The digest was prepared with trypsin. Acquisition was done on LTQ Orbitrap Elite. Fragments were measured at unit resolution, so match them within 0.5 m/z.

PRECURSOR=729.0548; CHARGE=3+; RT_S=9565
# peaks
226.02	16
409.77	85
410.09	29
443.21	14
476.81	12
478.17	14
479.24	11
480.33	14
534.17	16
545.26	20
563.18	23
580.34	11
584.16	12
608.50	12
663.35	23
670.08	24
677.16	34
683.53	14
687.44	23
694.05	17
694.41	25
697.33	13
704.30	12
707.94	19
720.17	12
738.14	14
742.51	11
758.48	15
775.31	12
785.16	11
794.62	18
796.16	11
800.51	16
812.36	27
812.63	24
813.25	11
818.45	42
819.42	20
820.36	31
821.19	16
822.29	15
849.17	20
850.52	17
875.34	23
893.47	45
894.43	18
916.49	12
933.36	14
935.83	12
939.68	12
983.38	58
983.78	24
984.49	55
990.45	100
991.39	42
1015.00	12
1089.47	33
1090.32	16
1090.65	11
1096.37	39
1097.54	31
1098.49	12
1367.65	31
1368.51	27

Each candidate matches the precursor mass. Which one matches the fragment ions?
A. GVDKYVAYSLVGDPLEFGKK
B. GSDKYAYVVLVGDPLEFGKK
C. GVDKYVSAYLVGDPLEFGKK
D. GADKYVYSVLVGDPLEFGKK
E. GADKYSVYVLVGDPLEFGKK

Answer: C, GVDKYVSAYLVGDPLEFGKK.

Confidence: 0.99
Annotated peaks: 409.77 y7++ | 479.24 y4 | 545.26 y10++ or b5-H2O | 563.18 b5 | 677.16 y18+++ | 683.53 y12++ | 812.36 y15++ | 818.45 y7 | 819.42 y7 13C | 820.36 b8 | 821.19 b8 13C | 893.47 y16++ | 933.36 y8 | 983.38 b9 | 990.45 y9 | 991.39 y9 13C | 1015.00 y18++ | 1089.47 y10 | 1090.32 y10 13C | 1096.37 b10 | 1097.54 b10 13C | 1367.65 b13 | 1368.51 b13 13C